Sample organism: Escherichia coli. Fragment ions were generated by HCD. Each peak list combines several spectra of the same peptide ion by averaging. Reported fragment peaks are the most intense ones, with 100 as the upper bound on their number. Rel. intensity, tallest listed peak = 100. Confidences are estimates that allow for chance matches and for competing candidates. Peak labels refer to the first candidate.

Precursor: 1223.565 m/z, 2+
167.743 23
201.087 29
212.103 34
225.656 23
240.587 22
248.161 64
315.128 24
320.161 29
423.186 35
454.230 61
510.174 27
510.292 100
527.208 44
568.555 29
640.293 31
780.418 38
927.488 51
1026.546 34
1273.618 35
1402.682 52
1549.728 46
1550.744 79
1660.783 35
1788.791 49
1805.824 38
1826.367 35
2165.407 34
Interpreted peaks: 248.161: y2; 510.292: y4; 780.418: y7; 927.488: y8; 1026.546: y9; 1273.618: y11; 1402.682: y12; 1549.728: y13; 201.087: b2; 315.128: b3; 527.208: b5; 640.293: b6; 1660.783: y14-NH3; 510.174: b5-NH3; 212.103: int. NP; 320.161: int. GVY; 1550.744: y13 13C
Proposed peptides:
#1 AENPDIQ[Deamidated]QFEC[Carbamidomethyl]SVFNGVYVTK [weak, 55%]
#2 AEN[Deamidated]PDIQQFEC[Carbamidomethyl]SVFNGVYVTK [very weak, 25%]
#3 AENPDIQQ[Deamidated]FEC[Carbamidomethyl]SVFNGVYVTK [very weak, 15%]
The site of the modification is ambiguous.